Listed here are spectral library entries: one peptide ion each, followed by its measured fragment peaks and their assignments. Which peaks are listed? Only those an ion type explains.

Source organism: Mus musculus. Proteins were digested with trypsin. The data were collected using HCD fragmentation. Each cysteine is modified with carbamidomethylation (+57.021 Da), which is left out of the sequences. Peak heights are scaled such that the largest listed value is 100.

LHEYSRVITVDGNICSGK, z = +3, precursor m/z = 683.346
110.072;100 [imm(H)] / 251.150;97 [b2] / 899.443;56 [y16(2+)] / 129.102;46 [y1-18] / 291.166;41 [y3] / 451.197;41 [y4] / 645.650;32 [y17(3+)] / 204.134;31 [y2] /
147.113;30 [y1] / 130.086;26 [y1-17] / 735.344;26 [y7] / 223.155;25 [a2] / 133.043;20 [imm(C(cam))] / 850.371;20 [y8] / 834.921;20 [y15(2+)] / 380.192;19 [b3] /
186.124;12 [y2-18] / 136.076;12 [imm(Y)] / 267.109;11 [internal-HE] / 443.232;11 [b7(2+)] / 172.072;10 [internal-GN] / 1050.492;9 [y10] / 742.878;9 [b13(2+)] / 564.282;9 [y5] /
305.091;8 [internal-CSG] / 249.098;8 [internal-HE-18] / 949.436;8 [y9]
Conf.: 0.99

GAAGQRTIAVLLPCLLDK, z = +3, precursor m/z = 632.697
745.391;100 [y6] / 925.520;58 [b10] / 371.175;57 [internal-LPC] / 826.453;47 [b9] / 258.091;44 [internal-PC] / 1038.605;31 [b11] / 897.526;26 [a10] / 129.102;26 [y1-18] /
373.199;23 [y6(2+)] / 599.285;20 [internal-PCLLD] / 147.113;18 [y1] / 262.140;17 [y2] / 484.258;16 [internal-LLPC] / 858.475;16 [y7] / 129.066;15 [b2] / 488.308;15 [y4] /
648.339;13 [y5] / 130.086;12 [y1-17] / 101.071;12 [a2] / 1010.614;12 [a11] / 798.458;11 [a9] / 133.043;11 [imm(C(cam))] / 215.139;10 [internal-TI] / 171.113;10 [internal-AV] /
230.096;10 [internal-PC-28] / 755.415;10 [b8] / 375.223;9 [y3] / 642.330;9 [b7] / 143.118;9 [internal-AV-28] / 187.144;9 [internal-TI-28] / 274.122;8 [internal-CL]
Conf.: 0.99

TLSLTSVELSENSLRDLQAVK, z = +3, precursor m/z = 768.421
187.144;100 [a2] / 215.139;31 [b2] / 284.160;24 [b3-18] / 147.113;17 [y1] / 302.171;17 [b3] / 201.123;15 [internal-LS] / 130.086;15 [y1-17] / 173.128;13 [internal-LS-28] /
129.102;13 [y1-18] / 101.071;11 [imm(Q)] / 1359.713;7 [y12] / 317.218;7 [y3] / 246.181;7 [y2] / 1045.056;7 [y19(2+)] / 159.113;6 [y3(2+)] / 316.150;6 [internal-SVE] /
944.999;5 [y17(2+)] / 894.475;5 [y16(2+)] / 187.108;5 [internal-SV] / 558.360;4 [y5] / 850.958;4 [y15(2+)]
Conf.: 0.99